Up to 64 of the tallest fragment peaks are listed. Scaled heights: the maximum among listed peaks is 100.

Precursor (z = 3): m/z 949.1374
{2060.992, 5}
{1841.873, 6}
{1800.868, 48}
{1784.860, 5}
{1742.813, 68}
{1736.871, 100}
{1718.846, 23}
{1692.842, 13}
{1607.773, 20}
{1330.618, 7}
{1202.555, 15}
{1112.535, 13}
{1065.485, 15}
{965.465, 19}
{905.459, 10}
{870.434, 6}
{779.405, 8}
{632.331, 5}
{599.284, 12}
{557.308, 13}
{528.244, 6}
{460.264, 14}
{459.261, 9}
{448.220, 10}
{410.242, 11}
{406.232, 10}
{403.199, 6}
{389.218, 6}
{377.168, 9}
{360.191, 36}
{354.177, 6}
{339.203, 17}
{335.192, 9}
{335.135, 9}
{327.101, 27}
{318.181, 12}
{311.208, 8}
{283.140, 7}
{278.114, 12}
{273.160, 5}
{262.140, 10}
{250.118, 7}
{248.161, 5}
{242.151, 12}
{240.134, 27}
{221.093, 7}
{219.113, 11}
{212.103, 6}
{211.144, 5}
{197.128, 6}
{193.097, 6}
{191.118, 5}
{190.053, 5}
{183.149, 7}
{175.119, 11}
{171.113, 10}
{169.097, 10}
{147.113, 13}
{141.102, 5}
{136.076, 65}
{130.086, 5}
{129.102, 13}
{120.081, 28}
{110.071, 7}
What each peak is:
147.113 y1
248.161 y2
335.192 y3
406.232 y4
779.405 y7
1065.485 y10
1202.555 y11
1742.813 y16
1841.873 y17
171.113 b2
448.220 b4
129.102 y1-H2O
130.086 y1-NH3
528.244 b5-NH3
599.284 b6-NH3
240.134 int. PAA
242.151 int. AAV
283.140 int. NPA
318.181 int. VAF
335.135 int. GYN
339.203 int. PAAV
354.177 int. NPAA
389.218 int. AVAF
410.242 int. PAAVA
557.308 int. PAAVAF
110.071 imm H
120.081 imm F
136.076 imm Y
Top candidate: IGYNPAAVAFVPISGWHGDNMLEASTK
Probability: 90%
Modified residues: none
Molecular formula: C129H193N33O38S
Theoretical neutral mass: 2844.3905 Da
Mass error: -0.0 ppm
Explained intensity: 46%
Cleavages seen: 11 of 26
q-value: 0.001
Measured neutral mass: 2844.390 Da
Order taken from the database: I1-G2, Y3-N4, P5-F10, P12-W16, G18-N20, M21-E23

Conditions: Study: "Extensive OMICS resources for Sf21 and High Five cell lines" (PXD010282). The study's record names Spodoptera frugiperda and Trichoplusia ni. Experimental condition: strain: Sf21; material: cells; extract: tryptic peptides, high pH reversed-phase prefractionated; method: MaxQuant Andromeda peak list, HCD FTMS. The protease here was trypsin. Fragment m/z values are singly charged equivalents where a charge could be assigned, and as recorded otherwise.